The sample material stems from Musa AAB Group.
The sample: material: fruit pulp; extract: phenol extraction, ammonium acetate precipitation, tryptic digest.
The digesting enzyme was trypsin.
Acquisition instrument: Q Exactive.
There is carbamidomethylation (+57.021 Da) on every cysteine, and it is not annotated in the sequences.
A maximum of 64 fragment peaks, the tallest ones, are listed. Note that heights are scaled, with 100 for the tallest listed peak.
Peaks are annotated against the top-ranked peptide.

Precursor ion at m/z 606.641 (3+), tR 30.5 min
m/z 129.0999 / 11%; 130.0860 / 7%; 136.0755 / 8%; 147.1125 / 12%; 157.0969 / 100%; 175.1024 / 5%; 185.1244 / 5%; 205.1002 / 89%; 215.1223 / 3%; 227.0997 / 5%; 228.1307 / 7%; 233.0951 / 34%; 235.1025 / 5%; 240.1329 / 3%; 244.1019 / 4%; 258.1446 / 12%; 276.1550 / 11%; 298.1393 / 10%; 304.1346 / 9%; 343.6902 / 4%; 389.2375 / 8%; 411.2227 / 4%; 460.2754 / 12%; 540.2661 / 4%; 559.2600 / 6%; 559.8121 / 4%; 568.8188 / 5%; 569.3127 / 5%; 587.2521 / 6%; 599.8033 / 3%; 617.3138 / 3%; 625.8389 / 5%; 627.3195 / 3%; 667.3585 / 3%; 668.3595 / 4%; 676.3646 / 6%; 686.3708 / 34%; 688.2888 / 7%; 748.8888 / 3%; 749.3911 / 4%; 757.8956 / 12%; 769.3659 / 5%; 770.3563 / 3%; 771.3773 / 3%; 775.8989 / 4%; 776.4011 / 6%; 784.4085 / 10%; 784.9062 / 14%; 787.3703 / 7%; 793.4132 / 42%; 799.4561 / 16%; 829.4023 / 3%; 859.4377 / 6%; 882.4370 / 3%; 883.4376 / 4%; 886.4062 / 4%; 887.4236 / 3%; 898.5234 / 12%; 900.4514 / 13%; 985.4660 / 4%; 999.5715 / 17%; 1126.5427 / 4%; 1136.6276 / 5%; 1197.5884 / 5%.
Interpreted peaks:
130.09	y1-17
136.08	imm Y
147.11	y1
205.10	a2
233.10	b2
258.14	y2-18
276.16	y2
298.14	PEA internal
304.13	b3
343.69	y6^2
389.24	y3
411.22	LPEA internal
460.28	y4
540.27	PEALE internal
559.81	y10-18^2
568.82	y10^2
625.84	y11^2
667.36	y12-18^2
668.36	y6-18
676.36	y12^2
686.37	y6
748.89	y13-18^2
749.39	y13-18^2 13C
757.90	y13^2
784.41	y14-18^2
784.91	y14-17^2
793.41	y14^2
799.46	y7
898.52	y8
999.57	y9
1136.63	y10
What it could be:
1. TMAYTNHTVLPEALEK | 99%
PTMs: none; Share of listed intensity explained: 62%; Order not shown by the fragments: T1-M2, P11-E12